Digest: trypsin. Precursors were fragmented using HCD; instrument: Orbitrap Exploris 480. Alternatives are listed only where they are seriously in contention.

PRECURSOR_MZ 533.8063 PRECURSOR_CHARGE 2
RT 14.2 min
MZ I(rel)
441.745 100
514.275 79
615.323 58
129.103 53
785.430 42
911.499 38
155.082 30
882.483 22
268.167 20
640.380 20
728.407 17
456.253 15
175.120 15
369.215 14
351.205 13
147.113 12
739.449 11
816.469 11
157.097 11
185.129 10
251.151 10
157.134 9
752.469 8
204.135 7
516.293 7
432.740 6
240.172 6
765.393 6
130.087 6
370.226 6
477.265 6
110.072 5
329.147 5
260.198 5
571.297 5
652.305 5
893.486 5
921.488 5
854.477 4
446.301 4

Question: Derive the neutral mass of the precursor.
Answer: 1065.598 Da, calculated as (m/z − 1.00728) × 2.

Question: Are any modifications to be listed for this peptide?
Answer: None.

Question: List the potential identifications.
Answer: LAPGITPGNAR (near certain)

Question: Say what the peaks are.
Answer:
mz,ion
155.08,internal-PG
157.13,a(2)
175.12,y(1)
185.13,b(2)
268.17,internal-PGI
369.22,internal-PGIT
432.74,y(9)-H2O²⁺
441.75,y(9)²⁺
477.27,y(10)²⁺
514.28,y(5)
615.32,y(6)
728.41,y(7)
785.43,y(8)
882.48,y(9)
Probably mixed in: GVGDVGHSVLK (2+), giving y(1) 147.11, b(2) 157.10, y(2) 260.20, b(4) 329.15, y(4) 446.30, y(6) 640.38, y(7) 739.45, y(8) 854.48, y(9) 911.50, b(10) 921.49